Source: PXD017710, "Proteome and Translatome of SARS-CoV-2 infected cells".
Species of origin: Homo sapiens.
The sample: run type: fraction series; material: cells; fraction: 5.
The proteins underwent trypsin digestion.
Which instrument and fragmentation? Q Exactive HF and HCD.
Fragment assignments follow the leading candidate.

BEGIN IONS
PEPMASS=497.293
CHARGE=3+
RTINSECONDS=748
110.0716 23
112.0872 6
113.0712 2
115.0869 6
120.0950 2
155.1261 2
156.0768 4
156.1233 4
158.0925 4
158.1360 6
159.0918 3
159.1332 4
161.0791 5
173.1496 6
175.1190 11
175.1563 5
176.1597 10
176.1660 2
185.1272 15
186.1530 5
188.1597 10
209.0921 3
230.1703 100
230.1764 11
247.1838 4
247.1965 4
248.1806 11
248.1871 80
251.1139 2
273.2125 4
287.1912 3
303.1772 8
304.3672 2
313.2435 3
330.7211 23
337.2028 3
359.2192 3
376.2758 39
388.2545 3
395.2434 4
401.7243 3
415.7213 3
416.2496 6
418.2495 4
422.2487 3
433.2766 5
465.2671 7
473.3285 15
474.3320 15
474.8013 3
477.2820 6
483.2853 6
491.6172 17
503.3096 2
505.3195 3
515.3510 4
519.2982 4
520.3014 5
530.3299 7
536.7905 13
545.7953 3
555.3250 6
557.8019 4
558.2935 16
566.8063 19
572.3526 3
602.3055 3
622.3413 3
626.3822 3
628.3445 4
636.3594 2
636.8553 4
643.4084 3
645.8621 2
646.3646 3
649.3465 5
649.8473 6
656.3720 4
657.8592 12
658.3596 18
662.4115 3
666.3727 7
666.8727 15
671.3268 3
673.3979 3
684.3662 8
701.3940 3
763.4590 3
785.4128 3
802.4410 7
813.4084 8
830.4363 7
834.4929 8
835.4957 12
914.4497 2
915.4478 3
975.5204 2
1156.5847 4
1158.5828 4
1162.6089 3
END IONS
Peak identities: 376.2758 -> y1 +K[+229.1629]; 330.7211 -> y3++ +QR; 395.2434 -> y4++ +E; 416.2496 -> b1 +[+229.1629]-W; 572.3526 -> b2 +R; 701.3940 -> b3 +E; 830.4363 -> b4 +E; 415.7213 -> b4++; 557.8019 -> b6++ +QR; 515.3510 -> y2-NH3; 643.4084 -> y3-NH3; 555.3250 -> b2-NH3; 684.3662 -> b3-NH3; 813.4084 -> b4-NH3; 388.2545 -> a1; 673.3979 -> a3; 802.4410 -> a4; 491.6172 -> precursor-NH3+++; 112.0872 -> immonium R-NH3; 159.0918 -> immonium W; 230.1703 -> intact tag
Candidate: [+229.1629]-WREEQRK[+229.1629]
Reliability: high, 95%
Molecular formula: C60[13C]8H110N18[15N]2O17 | Calculated mass: 1488.8567 Da | Cleavages seen: 5 of 6 | Precursor neutral mass: 1488.857 Da